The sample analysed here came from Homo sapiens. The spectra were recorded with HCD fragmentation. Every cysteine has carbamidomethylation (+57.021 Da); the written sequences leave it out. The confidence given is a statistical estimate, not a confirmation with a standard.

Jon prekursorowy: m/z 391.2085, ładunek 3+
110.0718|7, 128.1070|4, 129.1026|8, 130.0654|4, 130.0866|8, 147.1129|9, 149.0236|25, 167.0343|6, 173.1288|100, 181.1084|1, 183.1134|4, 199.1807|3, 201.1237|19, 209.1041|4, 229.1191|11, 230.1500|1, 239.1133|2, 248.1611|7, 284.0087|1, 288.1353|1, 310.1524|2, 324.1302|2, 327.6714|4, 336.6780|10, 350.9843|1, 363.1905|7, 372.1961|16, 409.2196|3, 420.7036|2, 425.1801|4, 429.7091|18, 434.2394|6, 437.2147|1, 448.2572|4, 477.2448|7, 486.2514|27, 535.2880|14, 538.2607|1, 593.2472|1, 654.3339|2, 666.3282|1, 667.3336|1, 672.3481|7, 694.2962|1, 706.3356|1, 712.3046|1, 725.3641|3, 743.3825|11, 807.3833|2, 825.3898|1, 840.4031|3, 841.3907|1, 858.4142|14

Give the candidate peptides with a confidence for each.
SLLDAHTWTK, very strong, 99%

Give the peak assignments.
110.0718 (imm. H); 129.1026 (y1-H2O); 130.0866 (y1-NH3); 147.1129 (y1); 173.1288 (a2); 181.1084 (int(AH-CO)); 183.1134 (b2-H2O); 201.1237 (b2); 209.1041 (int(AH)); 229.1191 (int(LD)); 230.1500 (y2-H2O); 239.1133 (int(HT)); 248.1611 (y2); 288.1353 (int(TW)); 310.1524 (int(AHT)); 324.1302 (int(DAH)); 327.6714 (y5-H2O++); 336.6780 (y5++); 363.1905 (y6-H2O++); 372.1961 (y6++); 420.7036 (y7-H2O++); 425.1801 (int(DAHT)); 429.7091 (y7++); 434.2394 (y3); 437.2147 (int(LDAH)); 477.2448 (y8-H2O++); 486.2514 (y8++); 535.2880 (y4); 654.3339 (y5-H2O); 672.3481 (y5); 743.3825 (y6); 840.4031 (y7-H2O); 841.3907 (y7-NH3); 858.4142 (y7)

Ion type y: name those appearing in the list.
y1, y2, y3, y4, y5, y6, y7 and y8.

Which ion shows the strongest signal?
The ion a2 accounts for m/z 173.1288: the first 2 residues (SL), charge 1+, minus CO.

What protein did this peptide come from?
Dual specificity protein phosphatase 21 (DUSP21, Q9H596), residues 128 to 137; it is shared, with other genes numbering 1.